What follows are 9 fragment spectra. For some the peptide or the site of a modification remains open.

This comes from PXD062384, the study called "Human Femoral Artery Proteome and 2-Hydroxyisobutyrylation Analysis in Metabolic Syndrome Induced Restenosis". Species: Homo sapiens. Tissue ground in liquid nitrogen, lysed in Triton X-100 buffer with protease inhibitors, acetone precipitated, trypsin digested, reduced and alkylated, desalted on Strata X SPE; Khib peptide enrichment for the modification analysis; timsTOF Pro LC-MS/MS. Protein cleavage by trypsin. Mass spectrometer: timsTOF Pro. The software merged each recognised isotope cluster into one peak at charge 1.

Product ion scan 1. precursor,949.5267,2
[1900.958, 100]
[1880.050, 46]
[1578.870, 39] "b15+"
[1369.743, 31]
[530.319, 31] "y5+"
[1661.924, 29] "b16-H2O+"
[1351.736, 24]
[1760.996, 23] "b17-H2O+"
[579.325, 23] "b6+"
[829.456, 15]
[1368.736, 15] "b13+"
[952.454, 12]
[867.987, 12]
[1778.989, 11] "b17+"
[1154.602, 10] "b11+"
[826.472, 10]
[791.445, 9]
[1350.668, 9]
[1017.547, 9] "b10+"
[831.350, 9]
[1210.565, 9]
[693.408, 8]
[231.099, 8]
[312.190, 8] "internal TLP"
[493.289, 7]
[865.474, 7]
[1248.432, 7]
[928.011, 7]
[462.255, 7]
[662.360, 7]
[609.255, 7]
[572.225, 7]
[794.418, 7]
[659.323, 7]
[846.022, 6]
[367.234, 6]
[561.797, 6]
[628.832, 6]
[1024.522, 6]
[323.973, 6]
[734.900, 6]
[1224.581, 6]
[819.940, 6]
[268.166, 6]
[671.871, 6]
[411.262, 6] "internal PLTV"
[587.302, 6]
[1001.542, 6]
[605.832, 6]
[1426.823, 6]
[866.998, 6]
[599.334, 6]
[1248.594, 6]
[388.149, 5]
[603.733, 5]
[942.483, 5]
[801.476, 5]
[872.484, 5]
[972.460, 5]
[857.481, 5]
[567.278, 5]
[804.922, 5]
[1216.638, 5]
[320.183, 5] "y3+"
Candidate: ALGTHVIHSTHTLPLTVT
P(correct): 85%
Lower-ranked matches: something else, 15%
Species: Homo sapiens

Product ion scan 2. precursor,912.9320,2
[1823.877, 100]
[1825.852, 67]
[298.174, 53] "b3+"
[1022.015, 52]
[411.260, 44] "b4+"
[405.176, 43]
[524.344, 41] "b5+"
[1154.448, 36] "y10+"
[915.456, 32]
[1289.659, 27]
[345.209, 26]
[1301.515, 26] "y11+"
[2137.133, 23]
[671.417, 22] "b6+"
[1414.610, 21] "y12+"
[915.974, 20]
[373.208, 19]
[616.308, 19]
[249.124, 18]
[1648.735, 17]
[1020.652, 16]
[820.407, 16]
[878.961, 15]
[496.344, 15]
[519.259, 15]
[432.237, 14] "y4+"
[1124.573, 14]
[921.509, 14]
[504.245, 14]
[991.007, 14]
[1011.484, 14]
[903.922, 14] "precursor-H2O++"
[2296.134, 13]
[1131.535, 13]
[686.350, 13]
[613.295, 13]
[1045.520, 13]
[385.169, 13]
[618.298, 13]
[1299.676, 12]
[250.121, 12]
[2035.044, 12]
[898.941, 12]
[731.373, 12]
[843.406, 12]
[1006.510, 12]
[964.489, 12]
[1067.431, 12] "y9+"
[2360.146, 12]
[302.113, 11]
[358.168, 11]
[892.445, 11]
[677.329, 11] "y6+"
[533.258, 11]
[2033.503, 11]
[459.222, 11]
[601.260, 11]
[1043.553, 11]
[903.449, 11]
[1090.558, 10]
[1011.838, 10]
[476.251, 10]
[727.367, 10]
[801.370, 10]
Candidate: SPLIIFSDC(cam)DMNN(deam)AVK
P(correct): 65%
Lower-ranked matches: SPLIIFSDC(cam)DMN(deam)NAVK, 15%; something else, 20%

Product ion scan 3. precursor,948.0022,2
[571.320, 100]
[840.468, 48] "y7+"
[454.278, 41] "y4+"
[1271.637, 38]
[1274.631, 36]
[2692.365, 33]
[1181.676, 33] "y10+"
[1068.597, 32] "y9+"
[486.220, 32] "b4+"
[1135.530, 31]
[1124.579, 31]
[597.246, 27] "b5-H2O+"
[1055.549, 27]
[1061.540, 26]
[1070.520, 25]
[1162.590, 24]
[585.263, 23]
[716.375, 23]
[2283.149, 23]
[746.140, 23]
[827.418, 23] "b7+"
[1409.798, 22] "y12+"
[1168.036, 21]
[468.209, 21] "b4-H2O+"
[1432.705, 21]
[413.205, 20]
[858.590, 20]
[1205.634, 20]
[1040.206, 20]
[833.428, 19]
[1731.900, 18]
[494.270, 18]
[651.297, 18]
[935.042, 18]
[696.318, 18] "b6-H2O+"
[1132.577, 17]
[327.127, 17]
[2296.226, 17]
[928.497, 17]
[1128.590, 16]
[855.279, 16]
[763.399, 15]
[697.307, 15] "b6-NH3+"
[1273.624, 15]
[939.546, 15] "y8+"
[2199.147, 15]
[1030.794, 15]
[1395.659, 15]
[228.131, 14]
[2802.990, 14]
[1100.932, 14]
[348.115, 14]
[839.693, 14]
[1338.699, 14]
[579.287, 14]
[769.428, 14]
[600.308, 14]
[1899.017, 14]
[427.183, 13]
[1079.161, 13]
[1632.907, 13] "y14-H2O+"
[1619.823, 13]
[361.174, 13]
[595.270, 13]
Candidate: EN(deam)QLEVLEVSWLHGLK
P(correct): 65%
Lower-ranked matches: ENQ(deam)LEVLEVSWLHGLK, 20%; something else, 15%
Species: Homo sapiens

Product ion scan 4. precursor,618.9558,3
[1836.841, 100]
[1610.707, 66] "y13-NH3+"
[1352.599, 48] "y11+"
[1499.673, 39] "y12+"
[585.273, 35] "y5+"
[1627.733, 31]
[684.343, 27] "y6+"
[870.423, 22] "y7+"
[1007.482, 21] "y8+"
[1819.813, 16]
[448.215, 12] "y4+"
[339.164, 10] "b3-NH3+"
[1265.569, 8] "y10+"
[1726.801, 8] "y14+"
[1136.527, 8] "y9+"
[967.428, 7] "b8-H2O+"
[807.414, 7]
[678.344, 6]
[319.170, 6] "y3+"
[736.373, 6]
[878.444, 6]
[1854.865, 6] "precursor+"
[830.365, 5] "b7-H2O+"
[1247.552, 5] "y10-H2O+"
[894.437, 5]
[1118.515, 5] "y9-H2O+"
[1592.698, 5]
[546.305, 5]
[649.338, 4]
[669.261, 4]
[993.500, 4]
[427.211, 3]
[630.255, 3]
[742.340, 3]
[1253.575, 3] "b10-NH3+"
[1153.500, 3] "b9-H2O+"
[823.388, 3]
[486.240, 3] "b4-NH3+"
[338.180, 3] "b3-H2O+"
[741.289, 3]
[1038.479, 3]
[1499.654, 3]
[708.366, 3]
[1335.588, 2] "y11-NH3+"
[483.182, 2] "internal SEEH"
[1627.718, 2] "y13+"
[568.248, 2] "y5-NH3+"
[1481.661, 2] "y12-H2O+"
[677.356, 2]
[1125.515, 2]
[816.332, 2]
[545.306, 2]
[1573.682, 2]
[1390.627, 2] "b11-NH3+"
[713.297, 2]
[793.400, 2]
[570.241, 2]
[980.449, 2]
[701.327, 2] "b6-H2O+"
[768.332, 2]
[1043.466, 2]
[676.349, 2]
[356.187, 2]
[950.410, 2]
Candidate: QVQFSEEHWVHESGR
P(correct): 99%
Lower-ranked matches: -
Species: Homo sapiens

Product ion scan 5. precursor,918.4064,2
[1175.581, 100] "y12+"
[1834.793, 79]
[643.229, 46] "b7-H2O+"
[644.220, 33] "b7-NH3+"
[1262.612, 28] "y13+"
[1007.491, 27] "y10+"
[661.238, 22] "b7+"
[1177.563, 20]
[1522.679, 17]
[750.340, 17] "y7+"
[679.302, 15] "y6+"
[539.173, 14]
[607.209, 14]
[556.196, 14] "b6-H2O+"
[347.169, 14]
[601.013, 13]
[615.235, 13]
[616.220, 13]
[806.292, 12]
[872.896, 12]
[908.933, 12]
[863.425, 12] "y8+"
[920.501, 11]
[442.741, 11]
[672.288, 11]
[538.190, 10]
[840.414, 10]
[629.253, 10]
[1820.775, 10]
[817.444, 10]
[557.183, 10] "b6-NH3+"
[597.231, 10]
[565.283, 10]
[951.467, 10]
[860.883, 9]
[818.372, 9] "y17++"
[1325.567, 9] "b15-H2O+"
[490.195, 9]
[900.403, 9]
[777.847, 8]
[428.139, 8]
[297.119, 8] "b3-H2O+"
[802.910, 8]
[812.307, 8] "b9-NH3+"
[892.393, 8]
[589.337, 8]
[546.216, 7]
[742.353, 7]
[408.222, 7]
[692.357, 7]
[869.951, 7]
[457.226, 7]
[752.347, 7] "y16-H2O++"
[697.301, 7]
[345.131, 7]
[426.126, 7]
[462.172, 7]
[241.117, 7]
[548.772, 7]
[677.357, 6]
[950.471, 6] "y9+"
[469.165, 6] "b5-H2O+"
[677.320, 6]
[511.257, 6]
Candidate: EANN(deam)GSSPAGSLADAMSQK
P(correct): 85%
Lower-ranked matches: something else, 15%
Species: Homo sapiens

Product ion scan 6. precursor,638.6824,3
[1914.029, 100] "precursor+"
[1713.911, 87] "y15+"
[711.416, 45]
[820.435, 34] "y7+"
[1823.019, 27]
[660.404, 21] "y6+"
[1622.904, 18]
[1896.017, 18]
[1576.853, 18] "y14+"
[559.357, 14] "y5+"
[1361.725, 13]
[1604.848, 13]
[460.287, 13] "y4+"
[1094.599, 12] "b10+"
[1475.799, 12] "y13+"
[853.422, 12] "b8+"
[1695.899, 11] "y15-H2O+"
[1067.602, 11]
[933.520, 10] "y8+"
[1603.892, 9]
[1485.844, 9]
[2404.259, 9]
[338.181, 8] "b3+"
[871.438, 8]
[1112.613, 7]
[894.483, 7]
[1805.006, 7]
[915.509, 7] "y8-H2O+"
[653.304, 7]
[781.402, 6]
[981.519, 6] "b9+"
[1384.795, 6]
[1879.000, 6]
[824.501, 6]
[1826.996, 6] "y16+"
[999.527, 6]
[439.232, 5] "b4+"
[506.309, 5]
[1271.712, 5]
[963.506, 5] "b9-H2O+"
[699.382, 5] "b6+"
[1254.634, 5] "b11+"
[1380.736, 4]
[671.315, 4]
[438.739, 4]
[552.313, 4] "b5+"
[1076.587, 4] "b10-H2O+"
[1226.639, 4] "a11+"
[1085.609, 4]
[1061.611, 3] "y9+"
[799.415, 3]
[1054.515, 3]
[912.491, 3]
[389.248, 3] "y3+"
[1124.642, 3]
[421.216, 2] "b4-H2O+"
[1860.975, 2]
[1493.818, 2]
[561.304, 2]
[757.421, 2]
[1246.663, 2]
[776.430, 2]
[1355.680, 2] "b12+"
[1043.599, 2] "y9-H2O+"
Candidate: SLHTLFGD(-h2o)KLC(cam)TVATLR
P(correct): 75%
Lower-ranked matches: something else, 25%

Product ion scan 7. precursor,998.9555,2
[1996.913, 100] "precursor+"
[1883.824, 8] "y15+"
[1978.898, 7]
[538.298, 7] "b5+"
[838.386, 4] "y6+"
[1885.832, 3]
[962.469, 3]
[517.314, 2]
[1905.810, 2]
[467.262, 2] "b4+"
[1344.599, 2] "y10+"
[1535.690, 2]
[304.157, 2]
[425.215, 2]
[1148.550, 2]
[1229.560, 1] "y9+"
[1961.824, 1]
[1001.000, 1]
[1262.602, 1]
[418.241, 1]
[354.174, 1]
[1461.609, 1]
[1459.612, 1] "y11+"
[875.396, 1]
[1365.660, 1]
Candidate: LPQQAN(deam)DYLN(deam)SFNWER
P(correct): 85%
Lower-ranked matches: something else, 15%
Species: Homo sapiens

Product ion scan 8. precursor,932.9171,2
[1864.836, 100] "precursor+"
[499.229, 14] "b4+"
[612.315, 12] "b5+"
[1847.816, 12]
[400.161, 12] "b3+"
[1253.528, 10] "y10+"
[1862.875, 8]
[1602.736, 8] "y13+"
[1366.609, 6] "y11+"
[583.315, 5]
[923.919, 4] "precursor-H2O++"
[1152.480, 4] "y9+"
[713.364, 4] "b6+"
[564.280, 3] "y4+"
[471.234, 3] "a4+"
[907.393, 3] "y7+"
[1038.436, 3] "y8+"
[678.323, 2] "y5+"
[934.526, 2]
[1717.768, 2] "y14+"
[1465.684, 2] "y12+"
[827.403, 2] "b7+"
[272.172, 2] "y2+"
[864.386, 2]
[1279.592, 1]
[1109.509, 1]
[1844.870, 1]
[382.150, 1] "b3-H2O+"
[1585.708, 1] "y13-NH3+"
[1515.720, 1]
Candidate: FDHVITNMNN(deam)NYEPR
P(correct): 60%
Lower-ranked matches: FDHVITNMN(deam)NNYEPR, 35%
Species: Homo sapiens

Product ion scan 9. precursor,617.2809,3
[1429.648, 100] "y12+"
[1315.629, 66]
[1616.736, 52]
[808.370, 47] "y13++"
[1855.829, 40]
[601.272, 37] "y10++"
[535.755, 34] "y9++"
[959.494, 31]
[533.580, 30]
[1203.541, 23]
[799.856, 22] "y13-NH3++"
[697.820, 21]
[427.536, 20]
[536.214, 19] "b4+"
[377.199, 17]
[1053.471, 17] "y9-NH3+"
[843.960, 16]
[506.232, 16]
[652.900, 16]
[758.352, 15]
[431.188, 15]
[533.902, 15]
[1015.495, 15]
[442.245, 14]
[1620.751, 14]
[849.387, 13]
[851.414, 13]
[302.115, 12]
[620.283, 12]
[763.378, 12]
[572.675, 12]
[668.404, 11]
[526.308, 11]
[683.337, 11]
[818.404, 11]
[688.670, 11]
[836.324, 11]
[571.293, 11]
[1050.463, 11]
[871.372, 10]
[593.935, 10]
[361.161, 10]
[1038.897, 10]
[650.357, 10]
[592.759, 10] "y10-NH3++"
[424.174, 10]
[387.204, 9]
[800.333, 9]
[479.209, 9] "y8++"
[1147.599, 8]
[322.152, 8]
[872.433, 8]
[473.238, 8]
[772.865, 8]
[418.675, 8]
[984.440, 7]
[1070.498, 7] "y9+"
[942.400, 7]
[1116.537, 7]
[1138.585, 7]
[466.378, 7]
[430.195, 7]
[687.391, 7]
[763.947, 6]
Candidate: AYWDIMISNHQN(deam)SNR
P(correct): 20%
Lower-ranked matches: AYWDIMISNHQNSN(deam)R, 20%; AYWDIMISN(deam)HQNSNR, 20%; AYWDIMISNHQ(deam)NSNR, 10%; something else, 30%